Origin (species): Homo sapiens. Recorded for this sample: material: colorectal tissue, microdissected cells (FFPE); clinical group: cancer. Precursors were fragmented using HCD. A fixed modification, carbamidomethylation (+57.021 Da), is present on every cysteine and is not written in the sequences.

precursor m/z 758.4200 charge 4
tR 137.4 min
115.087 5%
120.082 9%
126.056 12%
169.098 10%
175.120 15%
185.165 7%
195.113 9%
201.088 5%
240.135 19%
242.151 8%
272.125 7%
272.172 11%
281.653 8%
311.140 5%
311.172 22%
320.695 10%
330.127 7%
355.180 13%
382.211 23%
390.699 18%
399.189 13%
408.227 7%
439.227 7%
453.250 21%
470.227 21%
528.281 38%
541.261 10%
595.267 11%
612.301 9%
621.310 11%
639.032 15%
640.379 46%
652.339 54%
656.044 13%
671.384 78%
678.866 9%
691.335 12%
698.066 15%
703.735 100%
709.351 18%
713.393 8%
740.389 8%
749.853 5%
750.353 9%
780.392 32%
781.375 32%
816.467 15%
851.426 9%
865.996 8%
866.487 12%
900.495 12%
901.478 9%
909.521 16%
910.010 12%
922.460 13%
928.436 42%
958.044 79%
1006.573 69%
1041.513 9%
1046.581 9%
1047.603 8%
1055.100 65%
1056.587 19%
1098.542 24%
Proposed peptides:
1. AAPAAAPTAEAPPPSVVTRPEPQALPSPAIR	probable, 90%
PTMs: none
Intensity explained: 56%
Backbone bonds with an ion: 13 of 30
Source protein: Probable ATP-dependent RNA helicase DDX17 (DDX17, Q92841)
Location: 38-68
Taxon: Homo sapiens
Neutral mass: 3029.651 Da
Residues the ladder does not order: A1-P3, P7-E10, V17-L25, P26-I30
Annotation:
115.087  a2
169.098  int. AP
175.120  y1
195.113  int. PP
201.088  int. AE
240.135  b3
272.125  int. AEA
311.172  b4
320.695  y6++
382.211  b5
399.189  int. PTAE
408.227  int. PAAAP
453.250  b6
470.227  int. PTAEA
639.032  y18+++
640.379  y6
671.384  y19+++
703.735  y20+++
816.467  y15++
851.426  b10
865.996  y16++
909.521  y17++
922.460  b11
958.044  y18++
1006.573  y19++
1046.581  y20-NH3++
1055.100  y20++